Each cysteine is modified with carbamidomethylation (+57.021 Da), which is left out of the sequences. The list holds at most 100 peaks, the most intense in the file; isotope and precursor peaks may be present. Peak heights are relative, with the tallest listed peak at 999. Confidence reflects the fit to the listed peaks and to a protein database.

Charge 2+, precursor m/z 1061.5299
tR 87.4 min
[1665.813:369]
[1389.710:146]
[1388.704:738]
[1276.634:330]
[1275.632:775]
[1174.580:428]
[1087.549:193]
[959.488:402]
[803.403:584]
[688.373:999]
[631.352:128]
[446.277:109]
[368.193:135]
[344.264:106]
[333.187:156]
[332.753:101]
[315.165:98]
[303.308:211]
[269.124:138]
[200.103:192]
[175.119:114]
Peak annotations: 688.373 y(7), 1275.632 y(13), 1388.704 y(14), 803.403 y(8), 1174.580 y(12), 959.488 y(10), 1665.813 y(16), 1276.634 y(13) iso1, 1087.549 y(11), 200.103 b(2), 333.187 y(3), 1389.710 y(14) iso1, 269.124 b(3)-H2O, 368.193 b(4)-H2O, 631.352 y(6), 175.119 y(1), 446.277 y(4), 315.165 internal QSV
Top hit: AQSVANYLTSQGVN(+0.98)GANLSAR
Assignment confidence: 0.99
Could also be: none in contention
PTMs: deamidation on N14
Calculated monoisotopic mass: 2121.0451 Da
Mass error: +0.1 ppm
Explained intensity: 94%
Bonds covered: 13 of 20
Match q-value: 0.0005

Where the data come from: The sample was digested using trypsin. Measured on Q Exactive HF.